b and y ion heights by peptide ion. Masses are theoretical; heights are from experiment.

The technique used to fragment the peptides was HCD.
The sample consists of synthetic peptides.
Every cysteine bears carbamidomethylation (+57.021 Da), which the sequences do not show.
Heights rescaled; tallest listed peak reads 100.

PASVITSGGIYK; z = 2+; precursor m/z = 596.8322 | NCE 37
147.113: 23% <y1>
169.097: 100% <b2>
256.129: 91% <b3>
310.176: 73% <y2>
355.198: 31% <b4>
423.260: 12% <y3>
468.282: 5% <b5>
480.282: 18% <y4>
537.303: 30% <y5>
569.329: 1% <b6>
624.335: 44% <y6>
725.383: 72% <y7>
770.404: 2% <b9>
838.467: 60% <y8>
937.535: 15% <y9>
1024.567: 41% <y10>
1095.604: 25% <y11>

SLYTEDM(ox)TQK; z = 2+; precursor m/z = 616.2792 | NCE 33
147.113: 10% <y1>
201.123: 61% <b2>
275.171: 9% <y2>
364.187: 8% <b3>
376.219: 16% <y3>
434.689: 3% <y7^2>
465.234: 3% <b4>
516.221: 5% <y8^2>
523.254: 18% <y4>
638.281: 33% <y5>
767.324: 57% <y6>
868.372: 100% <y7>
1031.435: 67% <y8>

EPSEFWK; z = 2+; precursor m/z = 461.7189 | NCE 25
147.113: 46% <y1>
227.103: 2% <b2>
333.192: 66% <y2>
348.671: 13% <y5^2>
397.198: 17% <y6^2>
480.261: 93% <y3>
609.303: 26% <y4>
696.335: 100% <y5>
793.388: 2% <y6>

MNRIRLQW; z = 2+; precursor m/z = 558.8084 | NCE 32
205.097: 100% <y1>
246.091: 14% <b2>
333.156: 8% <y2>
336.192: 47% <b5^2>
392.734: 25% <b6^2>
402.192: 29% <b3>
436.267: 13% <y6^2>
456.763: 73% <b7^2>
493.288: 13% <y7^2>
515.276: 14% <b4>
602.341: 25% <y4>
671.377: 6% <b5>
715.425: 61% <y5>

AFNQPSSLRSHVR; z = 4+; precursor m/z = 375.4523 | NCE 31
175.119: 28% <y1>
206.127: 1% <y3^2>
219.113: 9% <b2>
249.643: 1% <y4^2>
274.187: 4% <y2>
285.503: 1% <y7^3>
314.514: 1% <y8^3>
327.693: 4% <y5^2>
333.156: 3% <b3>
346.865: 10% <y9^3>
384.235: 8% <y6^2>
411.246: 3% <y3>
427.751: 33% <y7^2>
461.214: 1% <b4>
471.267: 52% <y8^2>
498.278: 7% <y4>
519.794: 100% <y9^2>
583.823: 6% <y10^2>
640.845: 4% <y11^2>
654.379: 1% <y5>

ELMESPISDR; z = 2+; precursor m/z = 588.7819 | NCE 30
175.119: 21% <y1>
243.134: 41% <b2>
294.161: 10% <y5^2>
337.677: 3% <y6^2>
374.174: 3% <b3>
377.178: 17% <y3>
467.719: 2% <y8^2>
490.262: 3% <y4>
587.315: 100% <y5>
674.347: 85% <y6>
803.389: 63% <y7>
934.430: 66% <y8>

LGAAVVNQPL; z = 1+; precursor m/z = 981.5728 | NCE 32
132.102: 11% <y1>
171.113: 7% <b2>
229.155: 79% <y2>
242.150: 31% <b3>
313.187: 77% <b4>
357.213: 8% <y3>
412.255: 100% <b5>
471.256: 5% <y4>
511.324: 38% <b6>
570.325: 3% <y5>
625.367: 22% <b7>
669.393: 2% <y6>
753.425: 47% <b8>
850.478: 2% <b9>
868.489: 2% <y9>

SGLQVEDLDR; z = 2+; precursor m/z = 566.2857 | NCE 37
145.061: 8% <b2>
175.119: 48% <y1>
258.145: 30% <b3>
290.146: 11% <y2>
386.203: 16% <b4>
403.230: 49% <y3>
518.257: 33% <y4>
647.299: 70% <y5>
746.368: 100% <y6>
874.427: 38% <y7>
987.511: 3% <y8>